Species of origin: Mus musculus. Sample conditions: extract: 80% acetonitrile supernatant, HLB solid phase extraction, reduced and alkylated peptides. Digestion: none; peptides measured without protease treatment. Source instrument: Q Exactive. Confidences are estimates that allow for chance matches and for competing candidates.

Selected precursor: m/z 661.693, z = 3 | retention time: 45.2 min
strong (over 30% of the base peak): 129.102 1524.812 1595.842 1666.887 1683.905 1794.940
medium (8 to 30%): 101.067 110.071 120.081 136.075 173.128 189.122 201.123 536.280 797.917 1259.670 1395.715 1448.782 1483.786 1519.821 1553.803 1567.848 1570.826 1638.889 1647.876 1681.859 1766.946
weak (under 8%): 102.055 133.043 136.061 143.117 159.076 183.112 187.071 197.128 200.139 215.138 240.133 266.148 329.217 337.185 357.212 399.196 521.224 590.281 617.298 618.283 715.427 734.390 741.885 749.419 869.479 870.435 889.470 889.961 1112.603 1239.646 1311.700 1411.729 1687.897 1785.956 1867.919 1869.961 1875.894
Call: ISGVIARGDKDFPPAAAQVA
ID confidence: secure, 99%
Mods: none
Molecular formula: C88H143N25O27
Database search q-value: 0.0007
Protein: Death-associated protein 1 (Dap, Q91XC8)
Position in protein: 59-78
Fragment ions: 189.122 -> y2, 1869.961 -> y19, 201.123 -> b2, 357.212 -> b4, 869.479 -> b9, 1112.603 -> b11, 1259.670 -> b12, 1524.812 -> b15, 1595.842 -> b16, 1666.887 -> b17, 1794.940 -> b18, 183.112 -> b2-H2O, 240.133 -> b3-H2O, 889.470 -> b18-NH3²⁺, 173.128 -> a2, 329.217 -> a4, 1567.848 -> a16, 1638.889 -> a17, 1766.946 -> a18, 266.148 -> int(PPA), 337.185 -> int(PPAA), 536.280 -> int(PPAAAQ), 120.081 -> immonium F